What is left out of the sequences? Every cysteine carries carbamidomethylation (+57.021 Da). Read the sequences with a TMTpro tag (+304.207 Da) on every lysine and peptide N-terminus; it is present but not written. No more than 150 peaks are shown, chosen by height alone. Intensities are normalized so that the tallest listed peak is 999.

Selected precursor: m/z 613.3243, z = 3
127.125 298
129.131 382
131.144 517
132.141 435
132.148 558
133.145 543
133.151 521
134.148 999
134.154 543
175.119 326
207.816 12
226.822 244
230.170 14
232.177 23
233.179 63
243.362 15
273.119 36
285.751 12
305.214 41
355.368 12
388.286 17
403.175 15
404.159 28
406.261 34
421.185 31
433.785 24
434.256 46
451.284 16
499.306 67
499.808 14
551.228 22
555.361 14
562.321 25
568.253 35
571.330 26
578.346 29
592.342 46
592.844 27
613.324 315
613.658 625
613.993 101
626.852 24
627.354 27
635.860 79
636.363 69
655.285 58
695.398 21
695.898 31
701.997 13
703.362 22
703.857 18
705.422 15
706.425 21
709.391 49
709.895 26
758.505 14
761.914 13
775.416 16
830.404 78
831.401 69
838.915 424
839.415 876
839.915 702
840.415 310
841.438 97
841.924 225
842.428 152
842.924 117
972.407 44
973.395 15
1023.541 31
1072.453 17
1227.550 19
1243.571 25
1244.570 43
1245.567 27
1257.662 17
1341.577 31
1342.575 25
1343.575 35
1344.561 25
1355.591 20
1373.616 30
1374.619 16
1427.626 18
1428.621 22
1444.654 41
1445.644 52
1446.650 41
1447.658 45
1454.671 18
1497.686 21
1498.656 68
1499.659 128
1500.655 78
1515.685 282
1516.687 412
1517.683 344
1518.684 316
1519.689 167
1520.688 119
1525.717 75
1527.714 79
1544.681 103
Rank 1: EKMWSFMDR
Confidence in the match: 99%
Mods: only the fixed ones
Intensity explained: 52%
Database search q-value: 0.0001
Precursor neutral mass: 1836.951 Da
Residues whose order the peaks leave open: M7-D8
Assignments: 134.148 is reporter | 613.658 is parent^3+ isotope | 132.148 is reporter | 133.145 is reporter | 134.154 is reporter | 133.151 is reporter | 131.144 is reporter | 132.141 is reporter | 129.131 is reporter | 175.119 is y1 | 613.324 is parent^3+ | 127.125 is reporter | 613.993 is parent^3+ 2nd isotope | 635.860 is b5^2+ | 636.363 is b5^2+ isotope | 499.306 is b3^2+ | 655.285 is y5 | 709.391 is b6^2+ | 434.256 is b1 | 592.342 is b4^2+ | 972.407 is y7 | 305.214 is whole tag | 273.119 is y2-17 | 568.253 is y4 | 406.261 is a1 | 421.185 is y3 | 404.159 is y3-17 | 627.354 is b5-18^2+ isotope | 592.844 is b4^2+ isotope | 709.895 is b6^2+ isotope | 626.852 is b5-18^2+ | 433.785 is b2^2+ | 551.228 is y4-17 | 403.175 is y3-18 | 499.808 is b3^2+ isotope

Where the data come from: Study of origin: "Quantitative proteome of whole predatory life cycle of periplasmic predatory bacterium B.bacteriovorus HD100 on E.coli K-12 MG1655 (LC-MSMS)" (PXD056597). The sample comes from Bdellovibrio bacteriovorus HD100. Conditions of this sample: strain: HD100 and K-12 MG1655; material: cell pellet; genotype: wild type; medium: Ca/HEPES buffer. Protease for the digest: trypsin. Measured on Orbitrap Fusion Lumos.